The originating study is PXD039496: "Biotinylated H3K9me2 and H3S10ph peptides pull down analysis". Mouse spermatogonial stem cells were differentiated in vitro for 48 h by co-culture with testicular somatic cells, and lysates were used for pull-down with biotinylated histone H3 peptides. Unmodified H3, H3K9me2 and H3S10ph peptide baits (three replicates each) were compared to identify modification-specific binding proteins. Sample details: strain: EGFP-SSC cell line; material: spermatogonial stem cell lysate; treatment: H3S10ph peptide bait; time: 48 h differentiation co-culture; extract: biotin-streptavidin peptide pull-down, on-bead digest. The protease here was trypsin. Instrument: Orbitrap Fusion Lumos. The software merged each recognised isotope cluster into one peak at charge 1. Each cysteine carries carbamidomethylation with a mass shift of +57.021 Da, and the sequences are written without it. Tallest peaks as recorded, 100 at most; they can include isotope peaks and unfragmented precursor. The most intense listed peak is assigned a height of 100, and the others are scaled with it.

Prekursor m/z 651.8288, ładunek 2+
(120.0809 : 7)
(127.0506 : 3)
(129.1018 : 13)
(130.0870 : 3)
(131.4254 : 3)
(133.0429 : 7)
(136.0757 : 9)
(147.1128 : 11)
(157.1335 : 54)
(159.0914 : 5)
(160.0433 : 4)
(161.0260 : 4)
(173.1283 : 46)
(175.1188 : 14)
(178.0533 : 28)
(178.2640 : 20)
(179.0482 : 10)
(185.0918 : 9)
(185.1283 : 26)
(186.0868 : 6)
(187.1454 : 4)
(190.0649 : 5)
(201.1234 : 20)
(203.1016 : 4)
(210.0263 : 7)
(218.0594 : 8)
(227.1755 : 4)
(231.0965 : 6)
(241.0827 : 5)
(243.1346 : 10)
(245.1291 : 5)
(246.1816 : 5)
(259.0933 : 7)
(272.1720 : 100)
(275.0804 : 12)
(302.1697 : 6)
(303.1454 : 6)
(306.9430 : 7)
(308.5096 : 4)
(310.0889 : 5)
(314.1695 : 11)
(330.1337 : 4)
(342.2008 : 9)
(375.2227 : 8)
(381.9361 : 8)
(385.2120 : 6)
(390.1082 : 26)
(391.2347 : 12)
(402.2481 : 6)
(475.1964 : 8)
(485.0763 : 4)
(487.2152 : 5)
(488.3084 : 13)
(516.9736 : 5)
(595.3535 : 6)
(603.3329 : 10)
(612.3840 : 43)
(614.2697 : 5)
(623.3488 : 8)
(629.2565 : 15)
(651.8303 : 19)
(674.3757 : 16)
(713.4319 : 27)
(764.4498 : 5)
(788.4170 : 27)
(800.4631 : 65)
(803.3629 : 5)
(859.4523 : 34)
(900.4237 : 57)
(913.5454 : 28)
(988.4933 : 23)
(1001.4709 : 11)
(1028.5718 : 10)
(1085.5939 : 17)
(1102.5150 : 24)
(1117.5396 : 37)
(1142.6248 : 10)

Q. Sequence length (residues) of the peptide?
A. Its length is 12 residues.

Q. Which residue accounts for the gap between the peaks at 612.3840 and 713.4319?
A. The interval measures 101.0479 and matches threonine (T), residue mass 101.0477.

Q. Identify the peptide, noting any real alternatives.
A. CGGDLSTPIQVR, probability 0.99

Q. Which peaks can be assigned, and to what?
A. 800.4631: y_7; 612.3840: y_5; 913.5454: y_8; 713.4319: y_6; 390.1082: b_4; 651.8303: precursor++; 1085.5939: y_10; 175.1188: y_1; 275.0804: b_3; 1028.5718: y_9; 1142.6248: y_11; 218.0594: b_2; 133.0429: a_1; 302.1697: internal-LST; 595.3535: y_5-NH3; 402.2481: y_3; 190.0649: a_2